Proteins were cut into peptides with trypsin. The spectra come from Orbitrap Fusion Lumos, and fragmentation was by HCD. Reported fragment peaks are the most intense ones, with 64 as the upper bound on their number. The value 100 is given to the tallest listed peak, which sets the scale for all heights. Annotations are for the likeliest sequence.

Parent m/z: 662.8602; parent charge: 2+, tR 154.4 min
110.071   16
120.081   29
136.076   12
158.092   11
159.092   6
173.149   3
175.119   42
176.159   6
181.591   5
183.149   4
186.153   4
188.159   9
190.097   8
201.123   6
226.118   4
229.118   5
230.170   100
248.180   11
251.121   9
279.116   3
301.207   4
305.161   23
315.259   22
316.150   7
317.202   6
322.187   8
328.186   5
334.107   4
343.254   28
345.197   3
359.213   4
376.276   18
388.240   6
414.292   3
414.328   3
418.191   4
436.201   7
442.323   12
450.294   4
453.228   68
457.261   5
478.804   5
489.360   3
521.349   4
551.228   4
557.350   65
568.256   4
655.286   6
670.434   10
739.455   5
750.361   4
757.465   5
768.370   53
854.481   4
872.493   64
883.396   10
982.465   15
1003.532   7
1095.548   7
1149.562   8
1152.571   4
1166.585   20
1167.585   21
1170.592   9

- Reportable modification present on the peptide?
  Yes. What should be reported: a TMT 6/10/11-plex tag on the N-terminus.

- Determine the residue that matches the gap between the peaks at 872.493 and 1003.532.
  Measured gap 131.039 versus residue mass 131.040: a match to methionine (M).

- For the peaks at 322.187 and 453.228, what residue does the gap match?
  The match is methionine (M): gap 131.041, residue mass 131.040.

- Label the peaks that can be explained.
  120.081	immonium F
158.092	y1-NH3
175.119	y1
201.123	internal IS
229.118	internal DI
230.170	cleaved tag
251.121	internal MF-CO
279.116	internal MF
305.161	y2-NH3
315.259	a1
316.150	internal DIS
322.187	y2
328.186	internal VDI
334.107	internal SDM
343.254	b1
414.328	a2
436.201	y3-NH3
442.323	b2
453.228	y3
551.228	y4-NH3
557.350	b3
568.256	y4
655.286	y5
670.434	b4
739.455	b5-H2O
750.361	y6-H2O
757.465	b5
768.370	y6
854.481	b6-H2O
872.493	b6
883.396	y7
982.465	y8
1003.532	b7

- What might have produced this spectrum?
  (+229.16)-IVDISDMFR
Conf.: 0.99

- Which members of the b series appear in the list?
  b1, b2, b3, b4, b5, b6 and b7.

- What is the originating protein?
  Aspartate--tRNA ligase, mitochondrial (DARS2, A0A8D1CHY2), residues 339 to 347; number of other genes with the same peptide: 4.

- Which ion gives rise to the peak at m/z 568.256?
  The peak at m/z 568.256 is the ion y4, which here means the last 4 residues (DMFR), charge 1+.

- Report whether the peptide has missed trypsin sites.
  It has none.